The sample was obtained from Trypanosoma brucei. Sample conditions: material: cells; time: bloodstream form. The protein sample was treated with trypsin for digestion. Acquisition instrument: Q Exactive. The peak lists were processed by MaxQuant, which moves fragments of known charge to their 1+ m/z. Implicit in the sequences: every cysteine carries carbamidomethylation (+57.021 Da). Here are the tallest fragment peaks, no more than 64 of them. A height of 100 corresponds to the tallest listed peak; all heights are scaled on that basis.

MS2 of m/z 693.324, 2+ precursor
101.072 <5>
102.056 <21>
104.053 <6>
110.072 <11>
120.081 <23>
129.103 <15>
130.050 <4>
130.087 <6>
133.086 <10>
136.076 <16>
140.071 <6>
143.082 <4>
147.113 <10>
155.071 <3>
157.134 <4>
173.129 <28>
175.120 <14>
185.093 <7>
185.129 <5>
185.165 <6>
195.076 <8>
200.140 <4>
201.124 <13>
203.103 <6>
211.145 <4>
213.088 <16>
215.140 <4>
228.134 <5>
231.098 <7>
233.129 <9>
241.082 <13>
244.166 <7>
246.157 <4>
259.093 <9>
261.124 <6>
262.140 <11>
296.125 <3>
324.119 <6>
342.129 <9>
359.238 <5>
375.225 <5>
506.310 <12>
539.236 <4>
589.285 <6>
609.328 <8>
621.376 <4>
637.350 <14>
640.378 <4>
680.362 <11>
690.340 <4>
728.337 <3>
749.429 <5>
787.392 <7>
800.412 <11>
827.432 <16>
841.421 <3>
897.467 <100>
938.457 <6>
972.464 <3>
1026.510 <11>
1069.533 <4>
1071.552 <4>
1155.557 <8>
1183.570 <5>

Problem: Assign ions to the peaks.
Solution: 897.467 is y7 | 120.081 is immonium F | 102.056 is a1 | 136.076 is immonium Y | 213.088 is b2-H2O | 637.350 is y5 | 175.120 is y1 | 241.082 is EE-H2O internal | 506.310 is y4 | 1026.510 is y8 | 800.412 is y6 | 259.093 is EE internal | 233.129 is PY-CO internal | 342.129 is b3-H2O | 1155.557 is y9 | 231.098 is b2 | 261.124 is PY internal | 203.103 is a2 | 104.053 is immonium M | 185.129 is LA internal | 359.238 is y3 | 539.236 is PYMF internal | 246.157 is y2 | 157.134 is LA-CO internal

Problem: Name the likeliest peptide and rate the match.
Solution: ETEEPYMFLAR
Conf.: 99%

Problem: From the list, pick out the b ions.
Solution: b2.

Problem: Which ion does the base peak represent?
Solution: The annotation at m/z 897.467 is y7, which stands for the last 7 residues (PYMFLAR), charge 1+.